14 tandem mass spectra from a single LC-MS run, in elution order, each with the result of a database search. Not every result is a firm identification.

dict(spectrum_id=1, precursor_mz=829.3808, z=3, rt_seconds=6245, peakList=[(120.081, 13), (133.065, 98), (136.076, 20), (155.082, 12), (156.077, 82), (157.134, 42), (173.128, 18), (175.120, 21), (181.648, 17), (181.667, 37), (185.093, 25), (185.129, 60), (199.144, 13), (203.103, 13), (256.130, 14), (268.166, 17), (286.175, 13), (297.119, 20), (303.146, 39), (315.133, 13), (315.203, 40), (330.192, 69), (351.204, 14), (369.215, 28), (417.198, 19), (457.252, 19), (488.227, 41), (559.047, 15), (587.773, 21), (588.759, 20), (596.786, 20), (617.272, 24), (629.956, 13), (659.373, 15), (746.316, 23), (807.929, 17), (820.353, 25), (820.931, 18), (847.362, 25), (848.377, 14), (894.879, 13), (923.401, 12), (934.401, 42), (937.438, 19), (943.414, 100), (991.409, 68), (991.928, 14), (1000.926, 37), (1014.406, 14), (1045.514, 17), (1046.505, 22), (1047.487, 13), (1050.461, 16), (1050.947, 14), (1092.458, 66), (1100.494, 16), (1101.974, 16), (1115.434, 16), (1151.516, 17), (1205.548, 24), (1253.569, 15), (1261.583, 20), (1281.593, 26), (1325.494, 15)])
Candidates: unassigned

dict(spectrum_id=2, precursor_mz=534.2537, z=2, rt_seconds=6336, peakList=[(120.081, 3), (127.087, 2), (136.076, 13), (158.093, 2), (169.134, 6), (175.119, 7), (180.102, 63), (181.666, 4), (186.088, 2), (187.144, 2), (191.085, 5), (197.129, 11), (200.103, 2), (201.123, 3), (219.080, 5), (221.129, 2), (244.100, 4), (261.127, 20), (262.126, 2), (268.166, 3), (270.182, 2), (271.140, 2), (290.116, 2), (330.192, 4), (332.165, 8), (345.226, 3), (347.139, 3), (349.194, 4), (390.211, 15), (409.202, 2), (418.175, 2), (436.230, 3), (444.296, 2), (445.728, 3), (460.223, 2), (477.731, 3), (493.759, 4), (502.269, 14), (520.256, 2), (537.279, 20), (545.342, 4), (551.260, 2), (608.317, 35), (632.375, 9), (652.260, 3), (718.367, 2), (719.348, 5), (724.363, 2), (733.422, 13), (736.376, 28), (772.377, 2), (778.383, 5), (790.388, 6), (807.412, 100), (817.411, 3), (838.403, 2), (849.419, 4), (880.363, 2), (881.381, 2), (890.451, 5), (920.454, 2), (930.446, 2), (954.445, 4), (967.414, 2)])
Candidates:
1) M[Oxidation]AANLDFNR (65%)
2) something else (35%)
Ions assigned: Imm-F at 120.081 | y1-NH3 at 158.093 | y1 at 175.119 | a2 at 191.085 | b2 at 219.080 | a3 at 262.126 | b3 at 290.116 | y3 at 436.230 | y4 at 551.260 | y6 at 778.383 | y7 at 849.419 | y8 at 920.454

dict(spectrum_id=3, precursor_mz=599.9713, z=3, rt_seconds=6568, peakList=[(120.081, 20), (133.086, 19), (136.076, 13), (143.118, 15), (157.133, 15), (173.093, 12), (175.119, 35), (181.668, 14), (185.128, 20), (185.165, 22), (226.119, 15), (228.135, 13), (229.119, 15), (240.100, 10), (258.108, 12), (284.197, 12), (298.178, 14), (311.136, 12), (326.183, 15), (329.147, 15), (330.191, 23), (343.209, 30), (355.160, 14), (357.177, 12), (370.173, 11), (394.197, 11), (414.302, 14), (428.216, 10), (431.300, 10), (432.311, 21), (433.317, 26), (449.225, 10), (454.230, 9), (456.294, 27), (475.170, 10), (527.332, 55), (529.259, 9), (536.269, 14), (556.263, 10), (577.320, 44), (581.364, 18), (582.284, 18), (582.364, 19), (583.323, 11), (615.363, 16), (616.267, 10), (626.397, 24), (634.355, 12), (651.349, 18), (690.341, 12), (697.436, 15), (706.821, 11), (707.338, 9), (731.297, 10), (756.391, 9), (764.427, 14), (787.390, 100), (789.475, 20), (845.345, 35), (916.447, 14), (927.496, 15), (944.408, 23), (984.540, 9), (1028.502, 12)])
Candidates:
1) SSN[Deamidated]GQPEITDAAVALPAR (80%)
2) something else (20%)
Ions assigned: y1 at 175.119 | y3-NH3 at 326.183 | y3 at 343.209 | y4 at 456.294 | y5 at 527.332 | y6 at 626.397 | y7 at 697.436 | y10 at 984.540

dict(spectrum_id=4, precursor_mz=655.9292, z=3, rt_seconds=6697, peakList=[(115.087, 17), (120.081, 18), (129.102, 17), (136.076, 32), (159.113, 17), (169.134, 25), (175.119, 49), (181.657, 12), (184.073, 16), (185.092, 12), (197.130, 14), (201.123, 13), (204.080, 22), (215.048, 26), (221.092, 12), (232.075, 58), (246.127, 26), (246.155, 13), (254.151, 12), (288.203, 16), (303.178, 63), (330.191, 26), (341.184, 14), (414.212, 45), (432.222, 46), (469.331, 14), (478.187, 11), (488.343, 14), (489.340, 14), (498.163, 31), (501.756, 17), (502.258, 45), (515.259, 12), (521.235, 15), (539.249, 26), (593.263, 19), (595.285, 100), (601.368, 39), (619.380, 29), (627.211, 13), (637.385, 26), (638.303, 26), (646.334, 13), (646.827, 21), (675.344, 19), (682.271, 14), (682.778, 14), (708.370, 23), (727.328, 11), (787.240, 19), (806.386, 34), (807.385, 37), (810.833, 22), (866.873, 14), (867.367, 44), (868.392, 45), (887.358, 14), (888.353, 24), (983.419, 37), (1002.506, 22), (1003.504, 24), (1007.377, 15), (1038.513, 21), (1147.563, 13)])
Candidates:
1) AC[Carbamidomethyl]IEEC[Carbamidomethyl]PVDC[Carbamidomethyl]IYEGAR + an aluminium ion in place of three protons (+23.958 Da) (site open) (90%)
Taxon: Mycobacterium tuberculosis
Ions assigned: Imm-Y at 136.076 | y1 at 175.119 | a2 at 204.080 | b2 at 232.075 | y2 at 246.155 | y3 at 303.178 | y4-H2O at 414.212 | y4 at 432.222 | b4 at 498.163 | y5 at 595.285 | b5 at 627.211 | y6 at 708.370 | b6 at 787.240 | y7 at 868.392 | y8 at 983.419

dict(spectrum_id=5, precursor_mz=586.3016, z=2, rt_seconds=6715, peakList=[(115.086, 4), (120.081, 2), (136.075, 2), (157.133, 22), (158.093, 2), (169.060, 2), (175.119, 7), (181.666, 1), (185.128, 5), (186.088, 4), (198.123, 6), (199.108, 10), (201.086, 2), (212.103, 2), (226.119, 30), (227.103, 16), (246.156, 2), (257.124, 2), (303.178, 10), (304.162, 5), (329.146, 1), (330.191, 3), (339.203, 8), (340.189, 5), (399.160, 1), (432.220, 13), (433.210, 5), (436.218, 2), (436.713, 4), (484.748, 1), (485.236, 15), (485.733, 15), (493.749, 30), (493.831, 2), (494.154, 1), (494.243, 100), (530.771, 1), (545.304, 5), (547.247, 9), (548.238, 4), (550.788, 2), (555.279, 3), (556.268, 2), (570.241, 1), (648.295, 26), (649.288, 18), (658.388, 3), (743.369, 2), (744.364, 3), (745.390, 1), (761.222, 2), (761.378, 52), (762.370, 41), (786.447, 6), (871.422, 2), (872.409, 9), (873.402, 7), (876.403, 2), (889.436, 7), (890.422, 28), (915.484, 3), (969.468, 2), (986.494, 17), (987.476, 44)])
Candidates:
1) ALPQ[Deamidated]LTDEQR (98%)
Modified residues: deamidation on Q4
Taxon: Mycobacterium tuberculosis
Ions assigned: a2 at 157.133 | y1-NH3 at 158.093 | y1 at 175.119 | b2 at 185.128 | int(PQ[Deamidated]-CO) at 199.108 | int(PQ[Deamidated]) at 227.103 | y2 at 303.178 | int(LPQ[Deamidated]) at 340.189 | y3 at 432.220 | y7-H2O++ at 436.713 | y8-H2O++ at 485.236 | y8-NH3++ at 485.733 | y8++ at 494.243 | y4 at 547.247 | y9++ at 550.788 | y5 at 648.295 | y6-H2O at 743.369 | y6 at 761.378 | y7-H2O at 872.409 | y7-NH3 at 873.402 | y7 at 890.422 | y8-H2O at 969.468 | y8 at 987.476

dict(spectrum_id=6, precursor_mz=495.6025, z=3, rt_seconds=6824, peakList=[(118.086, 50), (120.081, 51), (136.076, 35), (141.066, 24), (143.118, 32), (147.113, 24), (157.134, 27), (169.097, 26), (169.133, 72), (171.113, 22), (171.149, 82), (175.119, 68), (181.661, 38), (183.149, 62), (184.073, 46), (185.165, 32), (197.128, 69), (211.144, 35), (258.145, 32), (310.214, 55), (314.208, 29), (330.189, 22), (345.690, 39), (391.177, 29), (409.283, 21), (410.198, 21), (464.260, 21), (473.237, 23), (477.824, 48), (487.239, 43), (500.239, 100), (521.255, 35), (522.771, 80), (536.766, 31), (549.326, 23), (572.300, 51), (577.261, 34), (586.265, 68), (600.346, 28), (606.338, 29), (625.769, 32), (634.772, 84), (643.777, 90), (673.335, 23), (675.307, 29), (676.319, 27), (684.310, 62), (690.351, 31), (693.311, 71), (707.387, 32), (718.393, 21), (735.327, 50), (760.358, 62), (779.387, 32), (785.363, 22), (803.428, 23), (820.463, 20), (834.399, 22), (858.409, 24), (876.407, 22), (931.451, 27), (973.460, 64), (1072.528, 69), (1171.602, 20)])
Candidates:
1) VPIVAGEEPGVVPVV and an aluminium ion in place of three protons (+23.958 Da), position not fixed by the fragments (90%)
Taxon: Mycobacterium tuberculosis
Ions assigned: y1 at 118.086 | a2 at 169.133 | b2 at 197.128 | b3 at 310.214 | y3 at 314.208 | b4 at 409.283 | b10 at 973.460 | b11 at 1072.528 | b12 at 1171.602

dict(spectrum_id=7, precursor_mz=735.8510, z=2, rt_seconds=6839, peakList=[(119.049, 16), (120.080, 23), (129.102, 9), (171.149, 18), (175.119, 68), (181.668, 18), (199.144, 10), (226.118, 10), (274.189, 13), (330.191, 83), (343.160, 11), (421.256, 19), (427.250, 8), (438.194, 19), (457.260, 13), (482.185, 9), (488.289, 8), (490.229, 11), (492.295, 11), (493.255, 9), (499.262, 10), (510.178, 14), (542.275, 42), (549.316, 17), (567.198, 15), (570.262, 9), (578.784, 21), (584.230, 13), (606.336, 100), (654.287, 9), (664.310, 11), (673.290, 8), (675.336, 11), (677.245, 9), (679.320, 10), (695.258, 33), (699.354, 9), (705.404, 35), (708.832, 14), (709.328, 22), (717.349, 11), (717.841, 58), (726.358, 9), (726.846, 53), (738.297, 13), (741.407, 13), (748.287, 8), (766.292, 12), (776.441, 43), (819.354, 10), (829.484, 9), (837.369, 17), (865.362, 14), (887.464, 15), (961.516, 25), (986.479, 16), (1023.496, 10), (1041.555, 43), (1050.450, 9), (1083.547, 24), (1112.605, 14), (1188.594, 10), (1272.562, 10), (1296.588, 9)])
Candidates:
1) VVDGDGQAVGGAFVR, carrying an aluminium ion in place of three protons (+23.958 Da) at an undetermined site (90%)
Taxon: Mycobacterium tuberculosis
Ions assigned: Imm-F at 120.080 | a2 at 171.149 | y1 at 175.119 | b2 at 199.144 | y2 at 274.189 | y3 at 421.256 | a5 at 482.185 | y4 at 492.295 | b5 at 510.178 | y5 at 549.316 | b6 at 567.198 | y6 at 606.336 | b7-H2O at 677.245 | b7 at 695.258 | y7 at 705.404 | precursor-H2O++ at 726.846 | a8 at 738.297 | b8-H2O at 748.287 | b8 at 766.292 | y8 at 776.441 | a9 at 837.369 | b9 at 865.362 | y9-NH3 at 887.464 | y10 at 961.516 | b12 at 1050.450 | y13 at 1272.562 | b14 at 1296.588

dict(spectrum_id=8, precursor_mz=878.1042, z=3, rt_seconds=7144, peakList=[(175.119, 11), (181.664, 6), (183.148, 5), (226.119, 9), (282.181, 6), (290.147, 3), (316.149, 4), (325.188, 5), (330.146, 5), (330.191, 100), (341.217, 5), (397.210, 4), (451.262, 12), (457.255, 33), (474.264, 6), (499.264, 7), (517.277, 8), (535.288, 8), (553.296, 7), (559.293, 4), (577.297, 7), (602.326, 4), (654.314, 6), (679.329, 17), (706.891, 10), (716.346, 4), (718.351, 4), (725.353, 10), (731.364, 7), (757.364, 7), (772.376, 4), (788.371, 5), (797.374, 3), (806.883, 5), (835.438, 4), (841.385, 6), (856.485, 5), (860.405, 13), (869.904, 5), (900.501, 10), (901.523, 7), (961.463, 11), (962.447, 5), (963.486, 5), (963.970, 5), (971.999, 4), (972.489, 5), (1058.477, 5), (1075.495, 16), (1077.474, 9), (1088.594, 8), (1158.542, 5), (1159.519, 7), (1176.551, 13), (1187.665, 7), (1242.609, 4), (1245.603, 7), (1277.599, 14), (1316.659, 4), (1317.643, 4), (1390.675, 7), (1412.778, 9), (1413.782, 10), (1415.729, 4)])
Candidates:
1) VSLDSSTPIAN[Deamidated]GVLTTNTEEQALDR (40%)
2) something else (60%)
Ions assigned: y1 at 175.119 | b3-H2O at 282.181 | y2 at 290.147 | int(SLD) at 316.149 | b4-H2O at 397.210 | y4 at 474.264 | int(PIAN[Deamidated]GV) at 553.296 | y5 at 602.326 | y6 at 731.364 | y7 at 860.405 | y8 at 961.463 | y18-NH3++ at 963.486 | y18++ at 971.999 | y9-NH3 at 1058.477 | y9 at 1075.495 | y10-H2O at 1158.542 | y10-NH3 at 1159.519 | y10 at 1176.551 | b13 at 1242.609 | y11 at 1277.599 | precursor++ at 1316.659 | y12 at 1390.675

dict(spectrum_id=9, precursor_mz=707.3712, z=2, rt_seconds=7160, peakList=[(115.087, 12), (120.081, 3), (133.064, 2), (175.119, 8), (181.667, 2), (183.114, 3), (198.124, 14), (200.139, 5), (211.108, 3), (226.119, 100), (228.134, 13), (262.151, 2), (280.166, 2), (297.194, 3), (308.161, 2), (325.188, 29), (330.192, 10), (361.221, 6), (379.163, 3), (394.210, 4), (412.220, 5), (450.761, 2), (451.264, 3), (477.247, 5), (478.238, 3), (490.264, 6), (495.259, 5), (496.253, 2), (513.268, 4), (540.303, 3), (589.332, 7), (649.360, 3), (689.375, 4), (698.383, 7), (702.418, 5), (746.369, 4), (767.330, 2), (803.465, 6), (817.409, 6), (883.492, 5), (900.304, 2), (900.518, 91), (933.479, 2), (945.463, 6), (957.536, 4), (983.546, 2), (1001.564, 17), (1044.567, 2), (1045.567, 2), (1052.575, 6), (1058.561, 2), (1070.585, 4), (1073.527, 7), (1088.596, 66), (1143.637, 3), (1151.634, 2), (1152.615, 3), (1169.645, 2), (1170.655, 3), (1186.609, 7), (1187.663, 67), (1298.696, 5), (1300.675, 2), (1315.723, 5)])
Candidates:
1) VQIQQAIEEAQ[Deamidated]R (70%)
2) something else (30%)
Ions assigned: y1 at 175.119 | a2 at 200.139 | b2-NH3 at 211.108 | b2 at 228.134 | b4-H2O at 451.264 | y6 at 746.369 | y7 at 817.409 | y8 at 945.463 | y9 at 1073.527 | y10 at 1186.609

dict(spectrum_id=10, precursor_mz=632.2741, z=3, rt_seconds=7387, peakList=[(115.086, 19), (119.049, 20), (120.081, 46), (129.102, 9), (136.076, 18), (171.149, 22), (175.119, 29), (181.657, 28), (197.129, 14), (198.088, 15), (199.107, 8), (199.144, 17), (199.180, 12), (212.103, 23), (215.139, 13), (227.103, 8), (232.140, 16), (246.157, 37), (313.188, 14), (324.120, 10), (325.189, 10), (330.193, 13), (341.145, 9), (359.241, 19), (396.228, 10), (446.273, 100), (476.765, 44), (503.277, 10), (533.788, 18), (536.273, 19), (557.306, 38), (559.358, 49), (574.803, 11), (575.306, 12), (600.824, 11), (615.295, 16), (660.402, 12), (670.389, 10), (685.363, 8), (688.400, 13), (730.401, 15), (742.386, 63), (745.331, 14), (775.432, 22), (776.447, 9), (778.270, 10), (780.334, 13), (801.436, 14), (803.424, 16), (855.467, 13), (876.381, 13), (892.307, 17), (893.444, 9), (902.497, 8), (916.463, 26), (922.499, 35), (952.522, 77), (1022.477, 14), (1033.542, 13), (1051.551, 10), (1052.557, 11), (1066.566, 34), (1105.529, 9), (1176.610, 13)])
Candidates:
1) AAFDYADGGAEDELSIAR with an aluminium ion in place of three protons (+23.958 Da) (unlocalised) (90%)
Taxon: Mycobacterium tuberculosis
Ions assigned: a2 at 115.086 | Imm-F at 120.081 | Imm-Y at 136.076 | y1 at 175.119 | y2 at 246.157 | y3 at 359.241 | y4 at 446.273 | y5 at 559.358 | y6-H2O at 670.389 | y6 at 688.400 | b7 at 778.270 | y7 at 803.424 | b9 at 892.307

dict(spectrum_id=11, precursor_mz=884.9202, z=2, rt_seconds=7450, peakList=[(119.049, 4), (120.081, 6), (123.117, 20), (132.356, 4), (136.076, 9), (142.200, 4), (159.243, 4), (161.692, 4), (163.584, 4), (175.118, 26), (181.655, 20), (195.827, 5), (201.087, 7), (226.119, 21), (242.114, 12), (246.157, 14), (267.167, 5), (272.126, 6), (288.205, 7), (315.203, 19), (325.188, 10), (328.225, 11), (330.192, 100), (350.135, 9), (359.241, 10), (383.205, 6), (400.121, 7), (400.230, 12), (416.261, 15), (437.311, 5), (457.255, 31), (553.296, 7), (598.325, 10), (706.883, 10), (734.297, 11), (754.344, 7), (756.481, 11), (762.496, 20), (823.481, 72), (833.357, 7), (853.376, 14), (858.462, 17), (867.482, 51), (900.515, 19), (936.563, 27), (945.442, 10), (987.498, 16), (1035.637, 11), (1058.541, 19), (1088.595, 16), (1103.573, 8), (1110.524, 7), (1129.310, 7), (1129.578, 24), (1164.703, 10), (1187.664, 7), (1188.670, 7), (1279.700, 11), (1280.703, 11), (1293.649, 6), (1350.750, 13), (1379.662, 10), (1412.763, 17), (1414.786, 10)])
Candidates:
1) STAESYAAEGNWAAAIR as its M+1 isotope (99%)
Modified residues: none
Taxon: Mycobacterium tuberculosis
Ions assigned: Imm-Y at 136.076 | y1 at 175.118 | b3-H2O at 242.114 | y2 at 288.205 | y3 at 359.241 | y8 at 858.462 | y9 at 987.498 | y10 at 1058.541 | y11 at 1129.578 | y13 at 1379.662

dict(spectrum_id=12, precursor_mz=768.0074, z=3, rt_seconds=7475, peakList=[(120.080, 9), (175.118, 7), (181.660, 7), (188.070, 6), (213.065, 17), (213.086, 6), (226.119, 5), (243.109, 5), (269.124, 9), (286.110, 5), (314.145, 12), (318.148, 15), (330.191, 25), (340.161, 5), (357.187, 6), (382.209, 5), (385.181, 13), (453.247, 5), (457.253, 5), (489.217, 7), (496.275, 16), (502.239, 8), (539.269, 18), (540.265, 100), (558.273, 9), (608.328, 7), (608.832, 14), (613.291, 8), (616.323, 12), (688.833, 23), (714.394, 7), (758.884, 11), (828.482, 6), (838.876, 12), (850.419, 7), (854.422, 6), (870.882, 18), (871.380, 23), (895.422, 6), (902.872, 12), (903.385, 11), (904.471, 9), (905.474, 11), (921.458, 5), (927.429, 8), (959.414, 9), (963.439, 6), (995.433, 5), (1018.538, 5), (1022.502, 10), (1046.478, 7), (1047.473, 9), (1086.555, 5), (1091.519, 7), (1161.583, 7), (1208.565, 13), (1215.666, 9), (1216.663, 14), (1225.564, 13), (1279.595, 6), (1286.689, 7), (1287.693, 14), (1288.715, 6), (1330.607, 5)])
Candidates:
1) AGGGAALGGGGM[Dioxidation]GMPM[Oxidation]GAAHQGQGGAK (20%)
2) AGGGAALGGGGMGM[Dioxidation]PM[Oxidation]GAAHQGQGGAK (15%)
3) something else (65%)
Ions assigned under the best match: b4 at 243.109 | b5 at 314.145 | a6 at 357.187 | b6 at 385.181 | y13++ at 613.291 | y20-CH4SO++ at 870.882 | b12-H2O at 871.380 | y20++ at 902.872 | y21++ at 959.414 | y13-NH3 at 1208.565 | y13 at 1225.564

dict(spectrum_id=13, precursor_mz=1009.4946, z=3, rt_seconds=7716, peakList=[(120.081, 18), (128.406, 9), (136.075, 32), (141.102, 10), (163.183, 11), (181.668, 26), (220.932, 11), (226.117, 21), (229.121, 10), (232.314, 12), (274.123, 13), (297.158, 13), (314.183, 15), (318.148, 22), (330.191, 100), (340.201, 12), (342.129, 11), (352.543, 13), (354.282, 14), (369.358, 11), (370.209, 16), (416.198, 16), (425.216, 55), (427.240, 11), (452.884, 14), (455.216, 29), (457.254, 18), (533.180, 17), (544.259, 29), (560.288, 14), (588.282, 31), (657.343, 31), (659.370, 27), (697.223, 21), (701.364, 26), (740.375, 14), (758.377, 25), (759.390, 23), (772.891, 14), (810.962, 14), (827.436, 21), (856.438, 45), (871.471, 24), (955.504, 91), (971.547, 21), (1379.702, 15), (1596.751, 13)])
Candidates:
1) AAMAAQLQAVPGAAQYIGLVESVAGSC[Carbamidomethyl]NNY as its M+2 isotope (60%)
2) something else (40%)
Ions assigned: Imm-Y at 136.075 | b3 at 274.123 | int(PGAA) at 297.158 | int(QLQ) at 370.209 | b5 at 416.198 | int(PGAAQ) at 425.216 | b6 at 544.259 | int(PGAAQY) at 588.282 | b7 at 657.343 | y6-NH3 at 697.223 | b9 at 856.438 | b10 at 955.504 | b15 at 1379.702

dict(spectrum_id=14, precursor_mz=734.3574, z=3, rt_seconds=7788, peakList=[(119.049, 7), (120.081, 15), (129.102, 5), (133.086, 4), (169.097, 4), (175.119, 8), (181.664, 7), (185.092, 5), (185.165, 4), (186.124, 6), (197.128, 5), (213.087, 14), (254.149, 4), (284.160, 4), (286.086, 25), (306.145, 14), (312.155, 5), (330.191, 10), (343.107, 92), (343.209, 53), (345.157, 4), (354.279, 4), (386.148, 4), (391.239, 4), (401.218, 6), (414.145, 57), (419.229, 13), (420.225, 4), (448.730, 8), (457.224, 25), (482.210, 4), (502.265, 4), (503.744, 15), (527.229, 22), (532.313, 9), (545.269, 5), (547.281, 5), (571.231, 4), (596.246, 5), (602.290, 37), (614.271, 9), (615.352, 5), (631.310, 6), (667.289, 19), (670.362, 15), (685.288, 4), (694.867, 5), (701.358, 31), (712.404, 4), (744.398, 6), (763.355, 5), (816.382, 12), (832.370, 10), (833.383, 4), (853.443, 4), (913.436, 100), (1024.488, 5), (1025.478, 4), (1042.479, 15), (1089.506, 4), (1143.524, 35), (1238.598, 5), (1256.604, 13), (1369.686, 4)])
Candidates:
1) C[Pyro-carbamidomethyl]AAGAISAFLLTEPDVGSDPAR (70%)
2) something else (30%)
Ions assigned: Imm-F at 120.081 | int(PA) at 169.097 | y1 at 175.119 | int(PD-CO) at 185.092 | int(PD) at 213.087 | b3 at 286.086 | int(SAF) at 306.145 | int(PDV) at 312.155 | b4 at 343.107 | y3 at 343.209 | a5 at 386.148 | b5 at 414.145 | int(ISAF) at 419.229 | y9++ at 457.224 | b6 at 527.229 | y5 at 545.269 | b7-H2O at 596.246 | y6 at 602.290 | b8-H2O at 667.289 | y7 at 701.358 | y8 at 816.382 | b9 at 832.370 | y9 at 913.436 | y10 at 1042.479 | y11 at 1143.524 | y12-H2O at 1238.598 | y12 at 1256.604 | y13 at 1369.686

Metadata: Sampled organism(s): Mycobacterium tuberculosis H37Rv. Enzymatic digestion was performed using trypsin. Data were collected on Orbitrap Eclipse.